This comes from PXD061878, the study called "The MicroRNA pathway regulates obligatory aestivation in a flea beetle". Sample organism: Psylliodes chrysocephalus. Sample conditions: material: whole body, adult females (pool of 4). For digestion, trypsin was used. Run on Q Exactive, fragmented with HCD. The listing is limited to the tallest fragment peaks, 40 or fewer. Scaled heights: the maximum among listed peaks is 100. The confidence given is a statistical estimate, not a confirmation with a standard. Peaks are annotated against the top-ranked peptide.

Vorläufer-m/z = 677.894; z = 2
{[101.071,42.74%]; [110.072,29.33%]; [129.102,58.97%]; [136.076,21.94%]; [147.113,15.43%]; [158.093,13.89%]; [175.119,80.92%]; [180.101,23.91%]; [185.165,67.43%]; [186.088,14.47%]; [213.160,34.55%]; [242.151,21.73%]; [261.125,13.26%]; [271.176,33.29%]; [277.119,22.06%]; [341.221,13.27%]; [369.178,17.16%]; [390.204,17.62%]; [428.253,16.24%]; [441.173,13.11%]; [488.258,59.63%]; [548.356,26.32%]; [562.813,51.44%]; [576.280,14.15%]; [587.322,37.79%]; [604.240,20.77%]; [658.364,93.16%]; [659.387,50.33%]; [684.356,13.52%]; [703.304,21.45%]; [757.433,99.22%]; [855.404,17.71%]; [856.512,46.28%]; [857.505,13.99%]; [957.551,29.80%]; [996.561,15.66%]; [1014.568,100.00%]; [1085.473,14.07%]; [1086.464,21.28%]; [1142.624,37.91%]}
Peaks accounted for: 101.071 -> Q immonium, 158.093 -> y1-NH3, 175.119 -> y1, 185.165 -> a2, 186.088 -> internal QG, 213.160 -> b2, 242.151 -> internal LQ, 341.221 -> b3, 488.258 -> y5, 562.813 -> y12-H2O 2+, 587.322 -> y6, 658.364 -> y7, 757.433 -> y8, 957.551 -> y10, 996.561 -> y11-H2O, 1014.568 -> y11, 1142.624 -> y12
Match: VLQGTVVAVGQGAR, very strong
Chemical formula: C58H103N19O18 | Calculated monoisotopic mass: 1353.7728 Da | Explained intensity: 60% | Backbone bonds with an ion: 8 of 13 | Source protein: 10 kDa heat shock protein, mitochondrial (PSYICH_LOCUS6026, A0A9P0CV72) | Species: Psylliodes chrysocephalus